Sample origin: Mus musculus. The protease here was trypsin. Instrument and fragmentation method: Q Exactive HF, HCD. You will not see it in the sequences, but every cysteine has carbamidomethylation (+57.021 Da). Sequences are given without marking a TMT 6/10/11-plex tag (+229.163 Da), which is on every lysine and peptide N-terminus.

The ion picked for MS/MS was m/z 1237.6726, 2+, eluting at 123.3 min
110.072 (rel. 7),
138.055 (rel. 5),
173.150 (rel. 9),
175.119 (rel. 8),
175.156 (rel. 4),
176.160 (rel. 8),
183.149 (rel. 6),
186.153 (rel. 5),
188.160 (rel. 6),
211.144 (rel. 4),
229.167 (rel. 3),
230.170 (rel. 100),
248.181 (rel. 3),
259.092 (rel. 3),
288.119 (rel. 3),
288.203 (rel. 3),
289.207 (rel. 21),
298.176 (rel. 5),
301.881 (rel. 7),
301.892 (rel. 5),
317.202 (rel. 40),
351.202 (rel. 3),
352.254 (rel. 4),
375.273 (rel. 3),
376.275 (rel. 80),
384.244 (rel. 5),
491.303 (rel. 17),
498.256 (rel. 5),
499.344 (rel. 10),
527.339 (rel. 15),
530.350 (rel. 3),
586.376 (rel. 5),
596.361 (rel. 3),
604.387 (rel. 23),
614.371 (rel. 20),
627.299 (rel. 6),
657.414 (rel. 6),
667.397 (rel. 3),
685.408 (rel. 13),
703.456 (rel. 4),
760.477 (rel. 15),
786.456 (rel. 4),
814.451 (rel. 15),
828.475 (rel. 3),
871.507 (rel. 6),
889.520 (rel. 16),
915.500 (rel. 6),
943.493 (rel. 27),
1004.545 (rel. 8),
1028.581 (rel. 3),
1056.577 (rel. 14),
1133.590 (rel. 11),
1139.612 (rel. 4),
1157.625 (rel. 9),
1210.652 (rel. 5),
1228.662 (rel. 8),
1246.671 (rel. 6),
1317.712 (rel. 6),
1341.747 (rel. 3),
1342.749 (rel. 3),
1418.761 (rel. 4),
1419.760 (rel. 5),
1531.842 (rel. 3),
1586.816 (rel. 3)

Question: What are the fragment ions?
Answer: PL-CO internal at 183.149, PL internal at 211.144, intact tag at 230.170, EE internal at 259.092, SAE internal at 288.119, a1 at 289.207, PLS internal at 298.176, b1 at 317.202, y1 at 376.275, y2 at 491.303, PLSAE internal at 498.256, a3 at 499.344, b3 at 527.339, y3-H2O at 586.376, b4-H2O at 596.361, y3 at 604.387, b4 at 614.371, PLSAEE internal at 627.299, a5 at 657.414, b5-H2O at 667.397, b5 at 685.408, y4 at 703.456, y5 at 760.477, a6 at 786.456, b6 at 814.451, y6-H2O at 871.507, y6 at 889.520, a7 at 915.500, b7 at 943.493, y7 at 1004.545, a8 at 1028.581, b8 at 1056.577, y8 at 1133.590, b9-H2O at 1139.612, b9 at 1157.625, b10-H2O at 1210.652, b10 at 1228.662, y9 at 1246.671, y10 at 1317.712, b11 at 1341.747, b11 13C at 1342.749, y11 at 1418.761, y11 13C at 1419.760, y12 at 1531.842

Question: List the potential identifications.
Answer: SPLSAEELTAIEDEGVLDK
Confidence: 99%

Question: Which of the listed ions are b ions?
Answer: b1, b3, b4, b5, b6, b7, b8, b9, b10 and b11.

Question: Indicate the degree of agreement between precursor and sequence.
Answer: The theoretical value, m/z 1237.6675, yields a relative error of +4.1 ppm.

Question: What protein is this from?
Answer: Smoothelin (Smtn, Q921U8), residues 574 to 592.